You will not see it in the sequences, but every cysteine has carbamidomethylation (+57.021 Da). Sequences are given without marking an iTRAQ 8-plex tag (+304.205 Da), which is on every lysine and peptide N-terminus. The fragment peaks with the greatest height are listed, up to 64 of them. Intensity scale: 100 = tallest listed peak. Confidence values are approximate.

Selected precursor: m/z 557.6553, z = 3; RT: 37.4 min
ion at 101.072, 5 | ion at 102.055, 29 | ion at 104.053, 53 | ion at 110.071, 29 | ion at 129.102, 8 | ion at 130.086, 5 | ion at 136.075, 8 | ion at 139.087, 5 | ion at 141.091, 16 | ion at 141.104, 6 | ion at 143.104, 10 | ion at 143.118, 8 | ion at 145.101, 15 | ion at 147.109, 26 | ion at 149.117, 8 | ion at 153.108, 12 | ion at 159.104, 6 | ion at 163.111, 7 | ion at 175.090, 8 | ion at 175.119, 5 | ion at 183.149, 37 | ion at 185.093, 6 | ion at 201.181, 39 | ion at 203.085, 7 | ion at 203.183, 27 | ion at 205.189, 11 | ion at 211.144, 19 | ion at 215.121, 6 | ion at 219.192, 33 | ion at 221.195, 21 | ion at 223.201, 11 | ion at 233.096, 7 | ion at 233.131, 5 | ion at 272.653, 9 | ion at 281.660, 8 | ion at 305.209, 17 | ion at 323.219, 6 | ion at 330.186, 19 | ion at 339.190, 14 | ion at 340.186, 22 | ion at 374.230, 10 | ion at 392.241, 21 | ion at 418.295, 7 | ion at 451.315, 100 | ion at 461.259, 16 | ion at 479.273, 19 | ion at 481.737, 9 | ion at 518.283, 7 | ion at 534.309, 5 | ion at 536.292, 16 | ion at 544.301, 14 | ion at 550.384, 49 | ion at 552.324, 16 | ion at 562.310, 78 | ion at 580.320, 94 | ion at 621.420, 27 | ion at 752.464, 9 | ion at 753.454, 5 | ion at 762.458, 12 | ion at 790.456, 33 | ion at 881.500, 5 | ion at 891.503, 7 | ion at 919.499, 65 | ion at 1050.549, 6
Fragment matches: 451.315 [y1 +K] | 550.384 [y2 +V] | 621.420 [y3 +A] | 752.464 [y4 +M] | 881.500 [y5 +E] | 392.241 [b1 +S] | 479.273 [b2 +S] | 580.320 [b3 +T] | 790.456 [b5 +PI] | 919.499 [b6 +E] | 461.259 [b2-H2O] | 562.310 [b3-H2O] | 552.324 [a3] | 762.458 [a5] | 891.503 [a6] | 175.090 [int. MA-CO] | 183.149 [int. PI-CO] | 203.085 [int. MA] | 211.144 [int. PI] | 340.186 [int. PIE] | 102.055 [E immonium] | 104.053 [M immonium] | 305.209 [cleaved tag]
Top candidate: SSTPIEMAVK
How sure: 99%
Modified residues: only the fixed ones
Formula: C59[13C]14H127N17[15N]2O22S
Calculated monoisotopic mass: 1669.9534 Da
Bonds covered: 8 of 9
Protein's organism: Capra hircus
Observed mass: 1669.944 Da
Order not fixed by the main ion series: P4-I5

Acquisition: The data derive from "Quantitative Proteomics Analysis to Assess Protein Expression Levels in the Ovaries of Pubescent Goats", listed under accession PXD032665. Source species: Capra hircus. The protease here was trypsin. Instrument: Q Exactive HF.